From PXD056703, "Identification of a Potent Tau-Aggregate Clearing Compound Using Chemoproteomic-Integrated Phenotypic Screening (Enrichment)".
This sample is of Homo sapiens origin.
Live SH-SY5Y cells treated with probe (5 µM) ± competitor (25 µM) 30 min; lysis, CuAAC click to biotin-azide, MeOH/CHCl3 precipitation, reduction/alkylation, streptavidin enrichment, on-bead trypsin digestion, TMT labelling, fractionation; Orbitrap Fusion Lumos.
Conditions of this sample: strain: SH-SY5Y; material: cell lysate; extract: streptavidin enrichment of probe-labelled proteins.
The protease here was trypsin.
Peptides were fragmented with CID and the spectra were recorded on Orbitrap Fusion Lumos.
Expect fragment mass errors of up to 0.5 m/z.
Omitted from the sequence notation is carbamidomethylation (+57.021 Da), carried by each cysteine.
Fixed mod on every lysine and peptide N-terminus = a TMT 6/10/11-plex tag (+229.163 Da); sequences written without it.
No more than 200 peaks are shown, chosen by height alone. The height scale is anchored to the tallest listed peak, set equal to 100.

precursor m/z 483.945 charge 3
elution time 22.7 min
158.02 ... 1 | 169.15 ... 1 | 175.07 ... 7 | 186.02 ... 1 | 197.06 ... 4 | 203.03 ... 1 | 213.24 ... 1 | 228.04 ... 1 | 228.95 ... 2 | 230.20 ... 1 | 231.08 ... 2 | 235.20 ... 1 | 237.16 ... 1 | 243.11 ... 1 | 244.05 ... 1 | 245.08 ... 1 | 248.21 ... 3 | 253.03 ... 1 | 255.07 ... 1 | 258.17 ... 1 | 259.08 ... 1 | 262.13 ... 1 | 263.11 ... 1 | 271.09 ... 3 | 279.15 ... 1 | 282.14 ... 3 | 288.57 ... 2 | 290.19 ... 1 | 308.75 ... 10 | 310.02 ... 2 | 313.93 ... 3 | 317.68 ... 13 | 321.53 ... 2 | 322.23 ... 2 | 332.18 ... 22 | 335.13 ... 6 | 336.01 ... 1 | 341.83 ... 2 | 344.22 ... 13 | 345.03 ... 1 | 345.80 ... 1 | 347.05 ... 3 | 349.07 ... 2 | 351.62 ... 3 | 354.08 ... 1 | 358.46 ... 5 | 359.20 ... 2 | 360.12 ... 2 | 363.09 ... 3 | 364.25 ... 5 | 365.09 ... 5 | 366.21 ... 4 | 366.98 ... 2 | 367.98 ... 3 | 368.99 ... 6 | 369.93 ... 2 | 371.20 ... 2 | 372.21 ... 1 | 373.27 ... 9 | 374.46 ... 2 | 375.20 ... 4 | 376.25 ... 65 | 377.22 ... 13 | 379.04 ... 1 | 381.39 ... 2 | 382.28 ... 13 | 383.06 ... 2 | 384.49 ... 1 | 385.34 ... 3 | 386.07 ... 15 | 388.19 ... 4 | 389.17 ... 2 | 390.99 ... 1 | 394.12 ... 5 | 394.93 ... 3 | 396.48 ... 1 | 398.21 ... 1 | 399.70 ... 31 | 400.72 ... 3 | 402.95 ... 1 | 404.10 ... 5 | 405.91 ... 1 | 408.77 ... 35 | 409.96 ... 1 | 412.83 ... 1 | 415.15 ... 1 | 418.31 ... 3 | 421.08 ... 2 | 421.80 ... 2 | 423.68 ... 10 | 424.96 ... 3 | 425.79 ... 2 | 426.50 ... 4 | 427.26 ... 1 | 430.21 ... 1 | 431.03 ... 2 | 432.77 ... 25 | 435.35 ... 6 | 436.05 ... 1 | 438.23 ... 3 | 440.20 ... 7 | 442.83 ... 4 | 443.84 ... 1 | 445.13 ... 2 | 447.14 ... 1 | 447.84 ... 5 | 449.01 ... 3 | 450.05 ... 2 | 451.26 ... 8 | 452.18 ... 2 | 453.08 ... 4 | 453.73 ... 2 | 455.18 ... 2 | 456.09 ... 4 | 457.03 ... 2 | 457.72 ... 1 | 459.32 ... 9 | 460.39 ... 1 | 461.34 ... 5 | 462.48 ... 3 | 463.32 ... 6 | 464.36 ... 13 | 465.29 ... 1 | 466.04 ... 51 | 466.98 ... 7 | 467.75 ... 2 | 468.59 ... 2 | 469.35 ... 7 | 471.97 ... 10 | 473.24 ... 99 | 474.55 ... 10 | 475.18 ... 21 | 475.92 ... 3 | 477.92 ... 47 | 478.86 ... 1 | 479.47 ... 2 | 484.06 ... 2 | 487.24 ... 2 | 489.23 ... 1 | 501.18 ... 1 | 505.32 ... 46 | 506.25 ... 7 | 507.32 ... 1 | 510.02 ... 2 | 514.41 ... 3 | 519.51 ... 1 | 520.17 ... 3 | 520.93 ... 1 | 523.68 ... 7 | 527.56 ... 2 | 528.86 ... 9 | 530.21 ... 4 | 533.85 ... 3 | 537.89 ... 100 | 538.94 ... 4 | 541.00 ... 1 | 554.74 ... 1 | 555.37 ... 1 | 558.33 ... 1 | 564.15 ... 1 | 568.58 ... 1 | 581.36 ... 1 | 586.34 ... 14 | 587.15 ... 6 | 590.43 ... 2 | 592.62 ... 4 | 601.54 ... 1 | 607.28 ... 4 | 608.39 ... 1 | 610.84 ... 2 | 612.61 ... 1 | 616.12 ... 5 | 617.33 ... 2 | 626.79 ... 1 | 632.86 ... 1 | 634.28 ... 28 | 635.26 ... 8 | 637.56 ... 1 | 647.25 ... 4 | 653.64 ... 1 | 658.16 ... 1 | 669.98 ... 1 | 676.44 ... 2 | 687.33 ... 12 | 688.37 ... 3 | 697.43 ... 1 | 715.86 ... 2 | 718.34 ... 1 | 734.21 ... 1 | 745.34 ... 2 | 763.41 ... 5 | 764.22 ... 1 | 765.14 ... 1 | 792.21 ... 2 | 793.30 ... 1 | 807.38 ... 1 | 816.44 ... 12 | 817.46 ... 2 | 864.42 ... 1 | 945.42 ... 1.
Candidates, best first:
1) ALATTEEEK (0.99)
Modified residues: only the fixed ones
Elemental formula: C57[13C]8H110N12[15N]2O22
Matched intensity: 55%
Bonds covered: 5 of 8
Protein match: Cilia- and flagella-associated protein 54 (CFAP54, Q96N23)
Species: Homo sapiens
Order not fixed by the main ion series: A1-T4
Fragment assignments: y3(2+) (317.68), b5(2+) (344.22), y4-H2O(2+) (373.27), y1 (376.25), y1 M+1 (377.22), y4(2+) (382.28), b6-H2O(2+) (399.70), b6(2+) (408.77), y5-H2O(2+) (423.68), y5(2+) (432.77), b7-H2O(2+) (464.36), b7(2+) (473.24), precursor-H2O(3+) (477.92), y2-H2O (487.24), y2 (505.32), y2 M+1 (506.25), b8-H2O(2+) (528.86), b8(2+) (537.89), b4 (586.34), b4 M+1 (587.15), y3 (634.28), y3 M+1 (635.26), b5 (687.33), b5 M+1 (688.37), y4 (763.41), y4 M+1 (764.22), b6 (816.44), b6 M+1 (817.46)